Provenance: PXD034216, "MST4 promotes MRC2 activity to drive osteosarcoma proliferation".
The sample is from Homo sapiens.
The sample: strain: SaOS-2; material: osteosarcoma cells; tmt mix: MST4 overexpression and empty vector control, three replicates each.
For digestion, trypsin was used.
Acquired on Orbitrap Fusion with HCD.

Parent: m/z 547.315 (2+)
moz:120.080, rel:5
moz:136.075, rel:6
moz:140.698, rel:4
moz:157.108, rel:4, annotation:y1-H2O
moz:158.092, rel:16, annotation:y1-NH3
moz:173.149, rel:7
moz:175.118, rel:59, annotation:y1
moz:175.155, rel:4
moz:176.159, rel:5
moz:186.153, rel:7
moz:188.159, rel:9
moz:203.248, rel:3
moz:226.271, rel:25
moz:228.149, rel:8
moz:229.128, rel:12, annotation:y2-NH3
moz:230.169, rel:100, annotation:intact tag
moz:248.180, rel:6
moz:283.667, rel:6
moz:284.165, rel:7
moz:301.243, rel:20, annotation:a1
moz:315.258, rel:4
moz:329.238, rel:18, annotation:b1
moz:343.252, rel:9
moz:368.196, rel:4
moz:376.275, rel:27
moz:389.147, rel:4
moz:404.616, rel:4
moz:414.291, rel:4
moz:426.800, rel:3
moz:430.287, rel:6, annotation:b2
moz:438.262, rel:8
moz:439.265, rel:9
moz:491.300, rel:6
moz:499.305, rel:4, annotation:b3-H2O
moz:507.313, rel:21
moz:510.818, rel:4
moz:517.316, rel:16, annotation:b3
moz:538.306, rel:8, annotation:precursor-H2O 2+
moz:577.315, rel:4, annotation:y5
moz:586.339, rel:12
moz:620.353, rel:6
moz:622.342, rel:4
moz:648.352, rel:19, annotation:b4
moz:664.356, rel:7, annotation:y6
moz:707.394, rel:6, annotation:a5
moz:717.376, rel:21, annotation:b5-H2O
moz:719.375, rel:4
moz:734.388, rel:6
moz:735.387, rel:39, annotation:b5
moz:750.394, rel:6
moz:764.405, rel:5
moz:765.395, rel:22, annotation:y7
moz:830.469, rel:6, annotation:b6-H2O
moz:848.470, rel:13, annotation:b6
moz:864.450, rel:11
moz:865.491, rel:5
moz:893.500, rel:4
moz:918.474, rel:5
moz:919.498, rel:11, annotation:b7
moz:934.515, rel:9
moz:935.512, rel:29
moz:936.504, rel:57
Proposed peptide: (tmt)-VTSMSLAR
Estimated probability: 0.99
Not ruled out: n/a
Elemental formula: C43[13C]4H85N12[15N]O14S | Intensity explained: 53% | Observed mass: 1092.615 Da